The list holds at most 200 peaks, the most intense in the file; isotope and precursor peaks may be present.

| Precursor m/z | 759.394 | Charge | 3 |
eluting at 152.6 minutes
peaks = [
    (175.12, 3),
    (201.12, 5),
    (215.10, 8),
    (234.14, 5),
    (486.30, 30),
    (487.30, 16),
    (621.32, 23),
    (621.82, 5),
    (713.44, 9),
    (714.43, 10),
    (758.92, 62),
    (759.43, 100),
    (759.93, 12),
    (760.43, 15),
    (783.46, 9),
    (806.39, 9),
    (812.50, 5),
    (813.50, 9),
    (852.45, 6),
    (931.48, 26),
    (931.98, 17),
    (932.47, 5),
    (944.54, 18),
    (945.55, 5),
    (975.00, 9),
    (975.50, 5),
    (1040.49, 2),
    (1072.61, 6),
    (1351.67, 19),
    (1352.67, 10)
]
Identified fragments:
234.14  y2
806.39  y8
1040.49  y10
1351.67  y13
931.48  y18(2+)
975.00  y19(2+)
215.10  b2
931.98  y18(2+) M+1
975.50  y19(2+) M+1
1352.67  y13 M+1
Proposed sequence: VDISPVADKPTLSFGSADIESK (90%)
Modifications: none
Molecular formula: C100H162N24O36
Monoisotopic mass: 2275.1584 Da
Explained intensity: 24%
Bond coverage: 7 of 21
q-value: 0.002
From protein: Surface adhesion protein (PP_0168, Q88RG2)
Residues: 7814-7835
Protein's organism: Pseudomonas putida
Observed mass: 2275.160 Da

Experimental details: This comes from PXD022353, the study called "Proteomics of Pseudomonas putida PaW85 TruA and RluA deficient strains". Derived from Pseudomonas putida KT2440. Experimental condition: strain: PaW85 (KT2440 isogenic); material: whole cells; genotype: rluA deletion; medium: M9 glucose + casamino acids; time: mid-log phase. Enzyme used for proteolysis: trypsin. For these measurements the instrument was LTQ Orbitrap XL.